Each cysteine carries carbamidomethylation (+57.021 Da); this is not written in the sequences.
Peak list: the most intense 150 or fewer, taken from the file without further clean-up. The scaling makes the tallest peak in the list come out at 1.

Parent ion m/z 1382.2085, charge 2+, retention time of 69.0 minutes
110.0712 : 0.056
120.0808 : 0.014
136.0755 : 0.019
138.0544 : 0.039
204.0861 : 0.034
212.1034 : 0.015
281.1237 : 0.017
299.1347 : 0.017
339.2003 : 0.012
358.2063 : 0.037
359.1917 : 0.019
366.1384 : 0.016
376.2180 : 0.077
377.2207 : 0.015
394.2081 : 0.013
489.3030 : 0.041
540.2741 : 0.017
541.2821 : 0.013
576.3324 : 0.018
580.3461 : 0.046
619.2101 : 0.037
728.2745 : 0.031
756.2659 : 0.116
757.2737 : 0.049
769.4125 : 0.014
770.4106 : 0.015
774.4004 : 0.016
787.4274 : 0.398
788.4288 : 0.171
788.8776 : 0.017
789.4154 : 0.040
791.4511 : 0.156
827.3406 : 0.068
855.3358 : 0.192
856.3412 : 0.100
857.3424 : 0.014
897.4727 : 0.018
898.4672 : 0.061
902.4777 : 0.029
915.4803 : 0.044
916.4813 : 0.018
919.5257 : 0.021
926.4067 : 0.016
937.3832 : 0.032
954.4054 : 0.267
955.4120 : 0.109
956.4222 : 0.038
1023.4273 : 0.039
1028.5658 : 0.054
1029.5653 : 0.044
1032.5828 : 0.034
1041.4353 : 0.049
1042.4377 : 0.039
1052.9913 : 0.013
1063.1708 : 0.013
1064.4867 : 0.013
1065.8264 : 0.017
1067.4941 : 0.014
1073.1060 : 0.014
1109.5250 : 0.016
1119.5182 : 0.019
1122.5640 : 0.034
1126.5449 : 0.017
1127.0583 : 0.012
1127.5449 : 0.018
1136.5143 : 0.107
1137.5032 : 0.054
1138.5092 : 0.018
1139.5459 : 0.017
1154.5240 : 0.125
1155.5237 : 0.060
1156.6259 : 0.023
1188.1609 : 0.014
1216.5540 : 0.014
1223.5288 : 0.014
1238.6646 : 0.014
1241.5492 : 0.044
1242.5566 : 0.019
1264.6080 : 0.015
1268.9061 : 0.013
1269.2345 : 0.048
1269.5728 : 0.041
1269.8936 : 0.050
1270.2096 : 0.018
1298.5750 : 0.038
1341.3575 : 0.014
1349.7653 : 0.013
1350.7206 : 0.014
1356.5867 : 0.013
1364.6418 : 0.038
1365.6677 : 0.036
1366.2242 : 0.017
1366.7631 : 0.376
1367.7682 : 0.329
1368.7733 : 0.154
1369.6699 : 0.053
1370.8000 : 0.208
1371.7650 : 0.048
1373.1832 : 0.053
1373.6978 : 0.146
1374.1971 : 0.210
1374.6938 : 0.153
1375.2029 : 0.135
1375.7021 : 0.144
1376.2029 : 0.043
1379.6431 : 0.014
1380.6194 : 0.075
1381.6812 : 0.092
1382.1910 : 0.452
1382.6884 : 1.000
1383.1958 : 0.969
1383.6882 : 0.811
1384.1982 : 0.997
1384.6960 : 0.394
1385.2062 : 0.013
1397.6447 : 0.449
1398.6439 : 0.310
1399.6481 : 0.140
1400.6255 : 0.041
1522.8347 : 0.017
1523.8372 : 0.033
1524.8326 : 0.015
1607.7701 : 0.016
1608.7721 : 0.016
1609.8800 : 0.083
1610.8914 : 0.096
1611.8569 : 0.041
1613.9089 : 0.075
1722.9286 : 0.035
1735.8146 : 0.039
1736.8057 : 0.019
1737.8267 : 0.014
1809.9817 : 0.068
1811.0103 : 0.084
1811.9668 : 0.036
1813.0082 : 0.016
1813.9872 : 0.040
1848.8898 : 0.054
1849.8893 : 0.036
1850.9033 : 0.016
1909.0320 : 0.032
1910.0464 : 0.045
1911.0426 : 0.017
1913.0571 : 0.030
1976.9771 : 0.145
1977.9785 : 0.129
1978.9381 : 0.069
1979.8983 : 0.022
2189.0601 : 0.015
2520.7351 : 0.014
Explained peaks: 376.2180 -> y3 +QTK, 489.3030 -> y4 +I, 576.3324 -> y5 +S, 787.4274 -> y7 +PN, 915.4803 -> y8 +Q, 1028.5658 -> y9 +L, 1156.6259 -> y10 +Q, 1366.7631 -> y12 +PL, 1522.8347 -> y14 +GV, 1609.8800 -> y15 +S, 1809.9817 -> y17 +SI, 1073.1060 -> y20(2+) +HVV, 619.2101 -> b6, 756.2659 -> b7 +H, 855.3358 -> b8 +V, 954.4054 -> b9 +V, 1041.4353 -> b10 +S, 1154.5240 -> b11 +I, 1241.5492 -> b12 +S, 1298.5750 -> b13 +G, 1397.6447 -> b14 +V, 1607.7701 -> b16 +PL, 1735.8146 -> b17 +Q, 1976.9771 -> b19 +LQ, 358.2063 -> y3-H2O, 359.1917 -> y3-NH3, 769.4125 -> y7-H2O, 770.4106 -> y7-NH3, 897.4727 -> y8-H2O, 898.4672 -> y8-NH3, 937.3832 -> b9-NH3, 1023.4273 -> b10-H2O, 1136.5143 -> b11-H2O, 1137.5032 -> b11-NH3, 1223.5288 -> b12-H2O, 1379.6431 -> b14-H2O, 728.2745 -> a7, 827.3406 -> a8, 926.4067 -> a9, 1373.1832 -> prec-H2O(2+), 1373.6978 -> prec-NH3(2+), 1382.1910 -> prec(2+), 212.1034 -> int(PN), 281.1237 -> int(PNS-H2O), 299.1347 -> int(PNS), 339.2003 -> int(PLQ), 540.2741 -> int(PNSIQ), 580.3461 -> int(PLQLQ), 110.0712 -> Imm-H, 377.2207 -> y3 M+1, 541.2821 -> int(PNSIQ) M+1, 757.2737 -> b7 M+1, 788.4288 -> y7 M+1, 856.3412 -> b8 M+1, 857.3424 -> b8 M+2, 916.4813 -> y8 M+1, 955.4120 -> b9 M+1, 956.4222 -> b9 M+2, 1029.5653 -> y9 M+1, 1042.4377 -> b10 M+1, 1138.5092 -> b11-NH3 M+1, 1155.5237 -> b11 M+1, 1242.5566 -> b12 M+1, 1367.7682 -> y12 M+1, 1368.7733 -> y12 M+2, 1374.1971 -> prec-NH3(2+) M+1, 1374.6938 -> prec-NH3(2+) M+2, 1375.2029 -> prec-NH3(2+) M+3, 1382.6884 -> prec(2+) M+1, 1383.1958 -> prec(2+) M+2, 1383.6882 -> prec(2+) M+3, 1398.6439 -> b14 M+1, 1399.6481 -> b14 M+2, 1608.7721 -> b16 M+1, 1610.8914 -> y15 M+1, 1736.8057 -> b17 M+1, 1977.9785 -> b19 M+1
Peptide matches:
1. CQGSADHVVSISGVPLQLQPNSIQTK - 99%
Modifications: only the fixed ones | Formula: C117H195N35O40S | Calculated mass: 2762.4021 Da | Precursor mass error: +0.1 ppm | From protein: Natural killer cell receptor 2B4 (CD244, Q9BZW8) | Location: 22-47 | Precursor neutral mass: 2762.402 Da

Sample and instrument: Taxonomy: Homo sapiens. Frag. method: HCD.